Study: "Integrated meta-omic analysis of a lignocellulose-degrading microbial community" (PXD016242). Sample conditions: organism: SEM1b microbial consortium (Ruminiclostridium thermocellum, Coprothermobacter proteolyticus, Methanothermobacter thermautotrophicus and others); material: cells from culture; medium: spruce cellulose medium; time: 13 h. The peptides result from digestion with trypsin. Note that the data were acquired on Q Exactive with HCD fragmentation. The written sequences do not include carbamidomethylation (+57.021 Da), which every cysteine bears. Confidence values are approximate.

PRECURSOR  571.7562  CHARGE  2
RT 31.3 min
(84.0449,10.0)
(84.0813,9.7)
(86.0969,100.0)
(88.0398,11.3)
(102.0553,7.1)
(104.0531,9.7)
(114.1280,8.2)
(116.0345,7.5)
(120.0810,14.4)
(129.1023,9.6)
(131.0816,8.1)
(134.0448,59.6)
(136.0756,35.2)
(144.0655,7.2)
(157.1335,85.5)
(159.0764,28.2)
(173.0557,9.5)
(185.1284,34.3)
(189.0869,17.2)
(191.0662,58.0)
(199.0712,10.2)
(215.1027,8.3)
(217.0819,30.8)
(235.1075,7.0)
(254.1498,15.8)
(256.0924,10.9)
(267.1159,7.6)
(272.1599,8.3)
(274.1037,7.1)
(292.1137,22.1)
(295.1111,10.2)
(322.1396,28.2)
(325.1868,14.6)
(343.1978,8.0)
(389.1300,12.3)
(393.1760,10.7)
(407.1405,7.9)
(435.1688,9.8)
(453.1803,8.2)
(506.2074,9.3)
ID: AISAYMVDTGD
Certainty: confident, 99%
Modified residues: none | Formula: C48H75N11O19S | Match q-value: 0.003 | From protein: Prepilin-type N-terminal cleavage/methylation domain-containing protein (Cthe_1104, A3DEF7) | Location: 56-66 | Organism: Acetivibrio thermocellus | Order not fixed by the main ion series: A1-I2, Y5-M6
Marked peaks:
Imm-L/I: 86.10
Imm-D: 88.04
Imm-M: 104.05
y1-H2O: 116.03
int(SA-CO): 131.08
y1: 134.04
Imm-Y: 136.08
a2: 157.13
int(SA): 159.08
y2-H2O: 173.06
b2: 185.13
int(DT-CO): 189.09
y2: 191.07
int(DT-H2O): 199.07
int(VD): 215.10
int(DT): 217.08
int(AY): 235.11
b3-H2O: 254.15
int(YM-CO): 267.12
b3: 272.16
y3-H2O: 274.10
y3: 292.11
int(YM): 295.11
int(SAY): 322.14
b4-H2O: 325.19
b4: 343.20
y4-H2O: 389.13
y4: 407.14
int(SAYM): 453.18
y5: 506.21